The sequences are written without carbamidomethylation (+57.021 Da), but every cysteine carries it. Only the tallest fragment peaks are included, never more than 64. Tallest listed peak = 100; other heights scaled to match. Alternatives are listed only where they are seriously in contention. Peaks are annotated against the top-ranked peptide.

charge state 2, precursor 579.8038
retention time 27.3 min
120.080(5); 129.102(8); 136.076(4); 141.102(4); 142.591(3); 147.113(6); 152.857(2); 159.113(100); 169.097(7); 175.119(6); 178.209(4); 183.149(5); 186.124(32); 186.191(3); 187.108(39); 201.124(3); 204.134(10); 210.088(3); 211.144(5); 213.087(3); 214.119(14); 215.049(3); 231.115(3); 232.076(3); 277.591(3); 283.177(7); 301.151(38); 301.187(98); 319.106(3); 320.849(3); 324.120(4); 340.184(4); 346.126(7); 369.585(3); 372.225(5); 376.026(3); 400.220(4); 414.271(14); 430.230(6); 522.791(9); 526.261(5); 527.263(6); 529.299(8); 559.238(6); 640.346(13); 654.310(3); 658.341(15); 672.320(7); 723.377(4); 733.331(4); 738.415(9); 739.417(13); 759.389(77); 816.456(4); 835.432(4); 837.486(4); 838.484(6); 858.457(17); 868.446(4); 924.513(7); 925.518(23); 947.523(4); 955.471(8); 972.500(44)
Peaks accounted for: y_1+ +K at 147.113 | y_2+ +G at 204.134 | y_3+ +P at 301.187 | y_4+ +L at 414.271 | y_5+ +D at 529.299 | y_6+ +E at 658.341 | y_7+ +T at 759.389 | y_8+ +V at 858.457 | y_9+ +N at 972.500 | b_2+ +SV at 187.108 | b_3+ +N at 301.151 | b_4+ +V at 400.220 | b_9+ at 955.471 | y_1-H2O+ at 129.102 | y_2-H2O+ at 186.124 | y_3-H2O+ at 283.177 | b_2-H2O+ at 169.097 | a_2+ at 159.113 | a_4+ at 372.225 | LP-CO internal at 183.149 | VT internal at 201.124 | LP internal at 211.144 | VN internal at 214.119 | TED internal at 346.126
Match: SVNVTEDLPGK
Assignment confidence: near certain, 99%
Mods: none; Molecular formula: C49H83N13O19; Precursor error: +0.2 ppm; Matched intensity: 73%; Cleavages seen: 9 of 10; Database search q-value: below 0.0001; Protein match: Chromosome partitioning protein ParA (Fjoh_4571, A5FB50); Residues: 257-267; Precursor neutral mass: 1157.593 Da; Order taken from the database: S1-V2
Probably co-isolated: ACSVVLSTYR [z=2] - y_1+ at 175.119 | b_2+ at 232.076 | b_3+ at 319.106 | y_4+ at 526.261 | y_6+ at 738.415 | y_7+ at 837.486 | y_8+ at 924.513

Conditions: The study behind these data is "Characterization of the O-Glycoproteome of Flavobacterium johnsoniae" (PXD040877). The sample under study is from Flavobacterium johnsoniae UW101. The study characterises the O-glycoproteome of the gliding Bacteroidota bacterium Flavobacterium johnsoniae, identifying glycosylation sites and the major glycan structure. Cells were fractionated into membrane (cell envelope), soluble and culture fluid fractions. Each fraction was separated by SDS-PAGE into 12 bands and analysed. Sample conditions: strain: UW101; extract: SDS-PAGE gel bands, trypsin digest. For digestion, trypsin was used. The measurements were made on Orbitrap Fusion Lumos.